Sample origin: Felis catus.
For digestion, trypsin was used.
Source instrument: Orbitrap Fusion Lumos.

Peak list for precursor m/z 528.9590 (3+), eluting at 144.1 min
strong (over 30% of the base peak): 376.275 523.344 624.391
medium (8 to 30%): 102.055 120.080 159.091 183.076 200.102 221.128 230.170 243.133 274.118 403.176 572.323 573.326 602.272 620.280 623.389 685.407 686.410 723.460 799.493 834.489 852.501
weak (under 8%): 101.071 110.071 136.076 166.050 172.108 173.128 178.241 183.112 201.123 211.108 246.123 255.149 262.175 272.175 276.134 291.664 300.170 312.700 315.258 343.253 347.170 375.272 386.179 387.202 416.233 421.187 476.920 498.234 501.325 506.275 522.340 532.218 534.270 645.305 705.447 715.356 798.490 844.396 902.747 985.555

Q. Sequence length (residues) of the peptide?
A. 11 residues long.

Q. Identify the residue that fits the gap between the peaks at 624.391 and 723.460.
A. gap=99.069; residue=valine (V); residue mass=99.068

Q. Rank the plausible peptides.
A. AQFSWIEVTFK(tmt)
Confidence in the match: confident
Lower-ranked matches: nothing close

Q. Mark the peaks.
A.
| m/z | ion |
|---|---|
| 101.071 | imm Q |
| 102.055 | imm E |
| 120.080 | imm F |
| 159.091 | imm W |
| 172.108 | a2 |
| 173.128 | VT-CO internal |
| 183.076 | b2-NH3 |
| 183.112 | VT-H2O internal |
| 200.102 | b2 |
| 201.123 | VT internal |
| 230.170 | whole tag |
| 243.133 | IE internal |
| 246.123 | SW-CO internal |
| 262.175 | y2 2+ |
| 272.175 | WI-CO internal |
| 274.118 | SW internal |
| 276.134 | QF internal |
| 300.170 | WI internal |
| 312.700 | y3 2+ |
| 347.170 | b3 |
| 376.275 | y1 |
| 387.202 | SWI internal |
| 403.176 | FSW-H2O internal |
| 421.187 | FSW internal |
| 523.344 | y2 |
| 534.270 | FSWI internal |
| 602.272 | b5-H2O |
| 620.280 | b5 |
| 624.391 | y3 |
| 705.447 | y4-H2O |
| 715.356 | b6-H2O |
| 723.460 | y4 |
| 834.489 | y5-H2O |
| 844.396 | b7-H2O |
| 852.501 | y5 |

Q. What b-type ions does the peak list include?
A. b2, b3 and b5.

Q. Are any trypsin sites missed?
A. No missed cleavages.